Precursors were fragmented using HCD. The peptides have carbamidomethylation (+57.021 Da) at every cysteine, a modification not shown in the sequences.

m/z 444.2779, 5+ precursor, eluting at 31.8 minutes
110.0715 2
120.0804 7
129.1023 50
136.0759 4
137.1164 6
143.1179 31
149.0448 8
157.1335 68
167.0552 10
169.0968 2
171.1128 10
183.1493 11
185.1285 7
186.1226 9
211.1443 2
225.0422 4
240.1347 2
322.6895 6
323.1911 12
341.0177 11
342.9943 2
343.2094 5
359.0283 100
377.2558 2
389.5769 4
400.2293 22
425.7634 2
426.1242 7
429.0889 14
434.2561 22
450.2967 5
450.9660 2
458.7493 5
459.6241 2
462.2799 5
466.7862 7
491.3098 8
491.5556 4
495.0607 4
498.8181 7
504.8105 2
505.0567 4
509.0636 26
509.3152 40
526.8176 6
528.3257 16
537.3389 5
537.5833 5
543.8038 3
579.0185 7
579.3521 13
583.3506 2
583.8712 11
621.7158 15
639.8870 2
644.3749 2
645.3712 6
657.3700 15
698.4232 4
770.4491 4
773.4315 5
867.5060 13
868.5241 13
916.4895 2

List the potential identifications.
{"AIGLKLRGKDIGKPIEKGPRA": 0.99}

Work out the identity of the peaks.
343.2094 = y3 +PRA | 400.2293 = y4 +G | 528.3257 = y5 +K | 657.3700 = y6 +E | 770.4491 = y7 +I | 867.5060 = y8 +P | 434.2561 = y8(2+) | 526.8176 = y10(2+) +GK | 583.3506 = y11(2+) +I | 579.0185 = y16(3+) | 621.7158 = y17(3+) +K | 185.1285 = b2 +AI | 157.1335 = a2 | 579.3521 = y16(3+) M+1

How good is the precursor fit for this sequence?
Error in ppm: +2.3 (calculated m/z 444.2769).

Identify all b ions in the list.
b2.

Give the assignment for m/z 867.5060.
The ion observed at m/z 867.5060 is y8. It represents the last 8 residues (PIEKGPRA), charge 1+.